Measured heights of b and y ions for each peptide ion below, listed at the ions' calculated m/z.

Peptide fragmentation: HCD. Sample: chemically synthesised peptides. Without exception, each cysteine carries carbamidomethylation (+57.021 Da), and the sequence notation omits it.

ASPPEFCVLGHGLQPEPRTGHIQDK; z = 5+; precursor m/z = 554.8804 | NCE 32
147.1128 20 y1
159.0764 20 b2
252.1448 6 y4++
256.1292 1 b3
262.1397 16 y2
351.1930 41 y9+++
390.1983 12 y3
426.5581 10 y11+++
469.2443 1 y12+++
503.2824 12 y4
526.2858 100 y9++
571.6324 23 y15+++
590.6396 23 y16+++
590.8071 6 y10++
628.3342 22 y17+++
639.3335 67 y11++
640.3413 20 y5
658.3281 7 b18+++
661.3571 13 y18+++
697.3628 1 y6
703.3628 7 y12++
714.7006 10 y19+++
759.9048 5 y13++
763.7234 17 y20+++
788.4155 28 y14++
798.4105 2 y7
806.7376 11 y21+++
839.0886 7 y22+++
856.9450 6 y15++
885.4557 12 y16++
900.4501 9 y24+++
941.9977 5 y17++
991.5320 1 y18++
1051.5643 4 y9
1277.6597 5 y11

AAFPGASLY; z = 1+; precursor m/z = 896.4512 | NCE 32
143.0815 1 b2
182.0812 2 y1
290.1499 6 b3
382.1973 2 y3
387.2027 2 b4
444.2242 7 b5
510.2558 2 y5
515.2612 10 b6
602.2933 5 b7
607.3086 100 y6
715.3774 2 b8
754.3770 14 y7

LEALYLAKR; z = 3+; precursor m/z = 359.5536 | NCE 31
175.1190 52 y1
187.6292 1 y3++
243.1339 17 b2
244.1712 8 y4++
303.2139 14 y2
314.1711 18 b3
325.7029 44 y5++
374.2510 79 y3
382.2449 21 y6++
417.7634 17 y7++
427.2551 2 b4
482.2847 5 y8++
487.3351 98 y4
650.3984 100 y5
763.4825 21 y6
834.5196 3 y7

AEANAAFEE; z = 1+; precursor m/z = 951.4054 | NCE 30
201.0870 49 b2
272.1241 39 b3
386.1670 47 b4
424.1714 19 y3
457.2041 100 b5
495.2086 5 y4
528.2413 55 b6
675.3097 15 b7
804.3522 6 b8

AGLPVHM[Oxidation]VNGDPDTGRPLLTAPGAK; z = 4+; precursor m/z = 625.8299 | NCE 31
129.0659 3 b2
147.1128 6 y1
218.1499 3 y2
242.1499 8 b3
275.1714 1 y3
372.2242 24 y4
443.2613 3 y5
465.2648 26 y14+++
540.8298 3 y11++
544.3090 3 y6
554.2662 1 b11++
575.3300 1 b6
591.3537 30 y12++
648.8671 16 y13++
657.3930 1 y7
688.3495 20 y20+++
697.3936 100 y14++
721.3723 3 y21+++
722.3654 3 b7
753.7232 33 y22+++
754.9070 3 y15++
783.4177 8 y16++
791.4179 2 y23+++
810.4250 3 y24+++
821.4338 2 b8
840.4392 9 y17++
889.9734 6 y18++
935.4767 1 b9
963.4911 4 y19++
1032.0205 1 y20++
1107.5251 3 b11

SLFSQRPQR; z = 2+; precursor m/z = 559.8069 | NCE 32
175.1190 100 y1
201.1234 78 b2
278.6693 4 y4++
303.1775 9 y2
342.6986 9 y5++
348.1918 22 b3
386.2146 12 y6++
400.2303 76 y3
435.2238 4 b4
459.7488 35 y7++
472.7511 4 b8++
516.2909 7 y8++
556.3314 3 y4
563.2824 3 b5
719.3835 41 b6
771.4220 12 y6
918.4904 10 y7
944.4948 38 b8

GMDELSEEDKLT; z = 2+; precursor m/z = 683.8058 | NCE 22
120.0655 42 y1
189.0692 15 b2
233.1496 21 y2
304.0962 21 b3
361.2445 9 y3
433.1388 30 b4
476.2715 11 y4
546.2228 44 b5
567.7346 23 b10++
589.7748 6 y10++
605.3141 18 y5
624.2767 47 b11++
633.2549 16 b6
655.2950 5 y11++
734.3567 24 y6
762.2974 11 b7
821.3887 100 y7
891.3400 11 b8
934.4728 34 y8
1006.3670 18 b9
1063.5154 14 y9
1134.4619 78 b10
1178.5424 29 y10
1247.5460 59 b11